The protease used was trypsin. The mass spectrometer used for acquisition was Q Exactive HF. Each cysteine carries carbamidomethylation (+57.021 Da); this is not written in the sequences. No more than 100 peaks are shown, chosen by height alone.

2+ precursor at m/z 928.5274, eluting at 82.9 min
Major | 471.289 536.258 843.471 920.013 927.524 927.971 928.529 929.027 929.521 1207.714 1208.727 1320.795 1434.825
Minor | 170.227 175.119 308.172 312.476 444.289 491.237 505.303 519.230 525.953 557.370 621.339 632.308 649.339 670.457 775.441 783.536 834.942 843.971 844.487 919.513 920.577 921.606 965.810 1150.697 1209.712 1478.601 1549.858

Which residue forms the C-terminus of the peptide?
Arginine [R].

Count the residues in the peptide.
It contains 17 residues.

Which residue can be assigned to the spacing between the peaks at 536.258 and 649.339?
The gap is 113.081, which matches leucine or isoleucine (L/I), residue mass 113.084.

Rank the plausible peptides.
LGHNNIGTEHILLGLVR
Chance of being right: 0.99
Alternatives: -

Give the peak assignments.
175.119	y1
308.172	b3
444.289	y4
519.230	b5-NH3
536.258	b5
557.370	y5
632.308	b6-NH3
649.339	b6
670.457	y6
783.536	y7
843.471	y15(2+)
843.971	y15(2+) 13C
919.513	p-H2O(2+)
920.013	p-NH3(2+)
928.529	p(2+)
929.027	p(2+) 13C
929.521	p(2+) 13C2
1150.697	y10
1207.714	y11
1208.727	y11 13C
1320.795	y12
1434.825	y13

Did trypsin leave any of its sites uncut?
Missed cleavages: none.

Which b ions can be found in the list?
b3, b5 and b6.

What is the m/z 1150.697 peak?
That peak, m/z 1150.697, is y10: the last 10 residues (TEHILLGLVR), charge 1+.

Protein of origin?
ClpC (BATR1942_19040, A0ABN3ZFB9), residues 24 to 40.